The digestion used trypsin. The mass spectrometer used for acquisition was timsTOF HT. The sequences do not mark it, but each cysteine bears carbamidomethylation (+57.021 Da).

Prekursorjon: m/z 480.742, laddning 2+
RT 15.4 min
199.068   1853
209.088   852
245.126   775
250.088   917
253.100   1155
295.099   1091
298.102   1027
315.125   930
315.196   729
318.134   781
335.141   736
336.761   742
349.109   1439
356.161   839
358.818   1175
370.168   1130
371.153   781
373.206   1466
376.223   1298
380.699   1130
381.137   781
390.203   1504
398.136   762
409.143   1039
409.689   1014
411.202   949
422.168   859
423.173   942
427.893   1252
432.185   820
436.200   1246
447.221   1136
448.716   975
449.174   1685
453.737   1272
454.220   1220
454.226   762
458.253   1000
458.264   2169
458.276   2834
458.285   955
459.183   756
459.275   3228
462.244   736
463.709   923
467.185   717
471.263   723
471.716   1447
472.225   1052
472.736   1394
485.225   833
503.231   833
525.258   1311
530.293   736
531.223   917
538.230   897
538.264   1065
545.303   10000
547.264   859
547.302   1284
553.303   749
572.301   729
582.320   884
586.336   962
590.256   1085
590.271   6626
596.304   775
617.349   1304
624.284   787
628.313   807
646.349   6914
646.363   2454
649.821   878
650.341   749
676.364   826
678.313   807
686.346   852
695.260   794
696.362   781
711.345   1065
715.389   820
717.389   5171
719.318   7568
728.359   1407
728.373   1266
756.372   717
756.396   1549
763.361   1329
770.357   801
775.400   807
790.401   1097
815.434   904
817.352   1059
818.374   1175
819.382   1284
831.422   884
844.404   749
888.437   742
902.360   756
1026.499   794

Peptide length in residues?
Residue count: 9.

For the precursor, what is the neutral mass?
Taking the proton mass 1.00728 off the m/z and then multiplying by 2 gives 959.469 Da.

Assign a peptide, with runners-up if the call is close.
ENATSPVSR
Probability correct: 98%

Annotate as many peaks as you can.
458.276,y4
545.303,y5
646.349,y6
717.389,y7
831.422,y8
315.125,b3
245.126,y2-NH3
298.102,b3-NH3
472.225,prec-NH3^2

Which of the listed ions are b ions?
b3.